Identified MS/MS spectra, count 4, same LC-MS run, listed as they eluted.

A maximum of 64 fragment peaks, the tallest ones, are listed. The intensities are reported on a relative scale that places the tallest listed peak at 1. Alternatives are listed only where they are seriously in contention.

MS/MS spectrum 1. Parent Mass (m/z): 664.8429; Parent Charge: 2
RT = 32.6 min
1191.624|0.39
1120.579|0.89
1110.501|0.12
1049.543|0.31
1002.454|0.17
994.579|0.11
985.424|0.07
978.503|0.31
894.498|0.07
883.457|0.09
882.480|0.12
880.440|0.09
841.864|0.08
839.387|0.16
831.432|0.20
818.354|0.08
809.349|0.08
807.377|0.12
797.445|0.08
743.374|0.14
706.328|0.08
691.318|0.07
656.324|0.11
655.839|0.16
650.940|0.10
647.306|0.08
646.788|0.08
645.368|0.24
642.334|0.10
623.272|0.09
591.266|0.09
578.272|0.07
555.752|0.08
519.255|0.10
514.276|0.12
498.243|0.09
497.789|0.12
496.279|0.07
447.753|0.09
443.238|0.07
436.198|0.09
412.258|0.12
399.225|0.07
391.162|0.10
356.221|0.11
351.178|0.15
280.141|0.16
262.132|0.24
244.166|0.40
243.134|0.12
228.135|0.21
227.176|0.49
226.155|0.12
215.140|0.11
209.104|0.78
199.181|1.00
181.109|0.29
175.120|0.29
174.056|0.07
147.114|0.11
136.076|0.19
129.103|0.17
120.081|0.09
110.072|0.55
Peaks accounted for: 110.072: H immonium, 120.081: F immonium, 175.120: y1, 181.109: a2, 209.104: b2, 262.132: b3-H2O, 280.141: b3, 351.178: b4, 391.162: b8-NH3++, 498.243: b5, 645.368: y6, 655.839: p-H2O++, 656.324: p-NH3++, 743.374: y7-NH3, 831.432: y8, 978.503: y9, 1049.543: y10, 1120.579: y11, 1191.624: y12
Peptide matches:
  HAAAFADNVSGLR - 99%
Modifications: none
Error: +6.0 ppm
Backbone bonds with an ion: 7 of 12
Order not shown by the fragments: A6-D7, N8-L12

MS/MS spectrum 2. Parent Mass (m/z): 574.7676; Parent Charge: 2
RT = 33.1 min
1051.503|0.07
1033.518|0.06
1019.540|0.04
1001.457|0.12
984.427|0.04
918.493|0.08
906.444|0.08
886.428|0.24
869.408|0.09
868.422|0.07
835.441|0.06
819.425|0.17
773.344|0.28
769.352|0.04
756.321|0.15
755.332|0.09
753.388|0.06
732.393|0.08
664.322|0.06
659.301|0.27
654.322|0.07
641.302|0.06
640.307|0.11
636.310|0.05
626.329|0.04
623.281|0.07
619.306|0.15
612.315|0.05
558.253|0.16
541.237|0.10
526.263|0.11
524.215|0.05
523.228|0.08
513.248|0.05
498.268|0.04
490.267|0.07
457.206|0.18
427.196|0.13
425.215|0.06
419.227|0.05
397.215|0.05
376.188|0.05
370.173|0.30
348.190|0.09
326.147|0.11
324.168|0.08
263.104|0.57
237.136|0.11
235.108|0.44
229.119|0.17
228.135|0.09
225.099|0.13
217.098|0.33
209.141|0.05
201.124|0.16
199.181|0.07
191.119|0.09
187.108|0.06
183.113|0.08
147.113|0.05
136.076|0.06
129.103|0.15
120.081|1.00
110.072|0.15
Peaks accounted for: 110.072: H immonium, 120.081: F immonium, 201.124: DL-CO internal, 209.141: HV-CO internal, 225.099: SH internal, 228.135: LN internal, 229.119: DL internal, 235.108: a2, 237.136: HV internal, 263.104: b2, 324.168: SHV internal, 326.147: TSH internal, 348.190: a3, 370.173: y3, 376.188: b3, 425.215: TSHV internal, 427.196: TTSH internal, 457.206: y4, 558.253: y5, 659.301: y6, 755.332: y7-H2O, 756.321: y7-NH3, 773.344: y7, 868.422: y8-H2O, 869.408: y8-NH3, 886.428: y8, 984.427: y9-NH3, 1001.457: y9
Peptide matches:
  FDLNTTSHVD - 99%
Modifications: none
Error: +5.3 ppm
Backbone bonds with an ion: 7 of 9
Order not shown by the fragments: H8-D10

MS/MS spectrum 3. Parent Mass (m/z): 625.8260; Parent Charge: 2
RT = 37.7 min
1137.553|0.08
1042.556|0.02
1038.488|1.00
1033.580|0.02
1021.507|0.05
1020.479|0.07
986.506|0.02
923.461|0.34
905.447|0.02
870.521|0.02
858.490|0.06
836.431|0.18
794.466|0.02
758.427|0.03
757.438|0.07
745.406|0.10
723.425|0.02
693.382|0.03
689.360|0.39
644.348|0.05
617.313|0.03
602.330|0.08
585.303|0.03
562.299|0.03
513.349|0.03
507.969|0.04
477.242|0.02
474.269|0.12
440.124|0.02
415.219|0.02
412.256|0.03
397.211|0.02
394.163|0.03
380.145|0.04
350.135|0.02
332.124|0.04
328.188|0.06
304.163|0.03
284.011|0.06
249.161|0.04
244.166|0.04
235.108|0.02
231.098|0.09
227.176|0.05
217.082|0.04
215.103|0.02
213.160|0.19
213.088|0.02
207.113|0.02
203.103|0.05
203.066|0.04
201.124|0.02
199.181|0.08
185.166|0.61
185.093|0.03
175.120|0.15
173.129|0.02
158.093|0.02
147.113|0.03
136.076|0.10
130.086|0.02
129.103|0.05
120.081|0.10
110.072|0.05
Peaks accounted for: 120.081: F immonium, 158.093: y1-NH3, 175.120: y1, 185.166: a2, 203.066: DS internal, 207.113: SF-CO internal, 213.160: b2, 215.103: VD internal, 235.108: SF internal, 304.163: y2, 328.188: b3, 332.124: DSF-H2O internal, 350.135: DSF internal, 397.211: b4-H2O, 415.219: b4, 474.269: y4, 585.303: y5-NH3, 602.330: y5, 617.313: p-NH3++, 689.360: y6, 836.431: y7, 905.447: y8-H2O, 923.461: y8, 1020.479: y9-H2O, 1038.488: y9, 1137.553: y10
Peptide matches:
  LVDSFSQGLER - 99%
Modifications: none
Error: +5.7 ppm
Backbone bonds with an ion: 9 of 10
Order not shown by the fragments: G8-L9

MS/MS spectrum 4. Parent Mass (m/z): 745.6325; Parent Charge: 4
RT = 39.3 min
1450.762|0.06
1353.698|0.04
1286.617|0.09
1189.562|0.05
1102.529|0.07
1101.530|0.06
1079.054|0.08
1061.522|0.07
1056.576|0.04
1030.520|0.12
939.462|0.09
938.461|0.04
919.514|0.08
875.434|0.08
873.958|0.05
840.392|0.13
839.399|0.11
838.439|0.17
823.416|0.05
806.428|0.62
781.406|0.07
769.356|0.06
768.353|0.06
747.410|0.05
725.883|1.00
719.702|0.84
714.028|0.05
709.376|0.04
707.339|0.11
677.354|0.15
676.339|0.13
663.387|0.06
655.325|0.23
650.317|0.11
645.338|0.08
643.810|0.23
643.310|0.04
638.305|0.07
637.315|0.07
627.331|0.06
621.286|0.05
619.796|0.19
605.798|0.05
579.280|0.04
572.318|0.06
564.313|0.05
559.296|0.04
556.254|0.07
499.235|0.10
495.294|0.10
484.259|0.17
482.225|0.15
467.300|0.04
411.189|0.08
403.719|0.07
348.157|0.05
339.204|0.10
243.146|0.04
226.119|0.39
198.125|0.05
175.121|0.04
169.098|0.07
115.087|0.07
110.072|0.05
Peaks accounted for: 110.072: H immonium, 169.098: PA internal, 175.121: y1, 198.125: PQ-CO internal, 226.119: PQ internal, 243.146: y5++, 339.204: PQL internal, 403.719: y8++, 411.189: PPSE internal, 482.225: PPSEA internal, 484.259: y14+++, 495.294: PQLGV internal, 499.235: b4, 556.254: b5, 559.296: y16+++, 564.313: y11++, 572.318: y6, 579.280: PAPPSE internal, 627.331: a6, 637.315: b6-H2O, 645.338: PPEAHL internal, 655.325: b6, 677.354: y13++, 709.376: y7, 719.702: y21+++, 725.883: y14++, 781.406: y15-NH3++, 806.428: y8, 823.416: b8, 838.439: y16++, 873.958: y17++, 919.514: y9, 1030.520: y20++, 1056.576: y10, 1079.054: y21++, 1286.617: b13-H2O, 1353.698: y13, 1450.762: y14
Peptide matches:
  C(+57.02)PQLGVPAPPSEAPQPPEAHLPHSAAPAR - 99%
Modifications: carbamidomethylation on C1
Error: +6.3 ppm
Backbone bonds with an ion: 17 of 28
Order not shown by the fragments: C1-L4, P7-A8, P10-E12, P14-Q15, P17-E18, A25-A28

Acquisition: Source species: Homo sapiens. MS2 fragmentation method: HCD.